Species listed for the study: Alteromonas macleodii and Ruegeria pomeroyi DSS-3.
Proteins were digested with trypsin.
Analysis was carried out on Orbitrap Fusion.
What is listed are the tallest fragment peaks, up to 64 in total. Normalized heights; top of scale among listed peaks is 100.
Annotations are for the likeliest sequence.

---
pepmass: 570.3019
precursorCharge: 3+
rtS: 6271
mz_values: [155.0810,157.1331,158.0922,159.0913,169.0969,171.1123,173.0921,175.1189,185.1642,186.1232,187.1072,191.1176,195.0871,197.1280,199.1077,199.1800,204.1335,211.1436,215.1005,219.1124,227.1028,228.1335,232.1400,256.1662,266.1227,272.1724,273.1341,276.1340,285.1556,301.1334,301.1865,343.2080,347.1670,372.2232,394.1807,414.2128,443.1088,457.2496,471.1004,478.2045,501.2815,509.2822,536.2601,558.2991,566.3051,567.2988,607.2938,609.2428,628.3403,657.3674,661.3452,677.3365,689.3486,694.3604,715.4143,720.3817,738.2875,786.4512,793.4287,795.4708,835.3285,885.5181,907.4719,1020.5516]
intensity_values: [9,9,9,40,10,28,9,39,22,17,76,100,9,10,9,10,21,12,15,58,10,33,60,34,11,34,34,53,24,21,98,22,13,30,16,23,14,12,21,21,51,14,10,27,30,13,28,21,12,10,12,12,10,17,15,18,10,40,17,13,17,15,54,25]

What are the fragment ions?
204.1335 is y2, 301.1865 is y3, 372.2232 is y4, 509.2822 is y5, 566.3051 is y6, 694.3604 is y7, 793.4287 is y8, 907.4719 is y9, 1020.5516 is y10, 219.1124 is b2, 276.1340 is b3, 186.1232 is y2-18, 187.1072 is y2-17, 677.3365 is y7-17, 191.1176 is a2, 155.0810 is int. PG, 169.0969 is int. AP, 171.1123 is int. GL, 195.0871 is int. GH, 228.1335 is int. LN, 266.1227 is int. GHA, 285.1556 is int. GLN, 394.1807 is int. QGHA, 414.2128 is int. LNW, 159.0913 is immonium W

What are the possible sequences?
FAGLNWLNVQGHAPGK (confident)
Likely interfering peptide: AALVATLPWAK (2+), giving 256.1662 is b3, 501.2815 is y4, 715.4143 is y6, 786.4512 is y7, 885.5181 is y8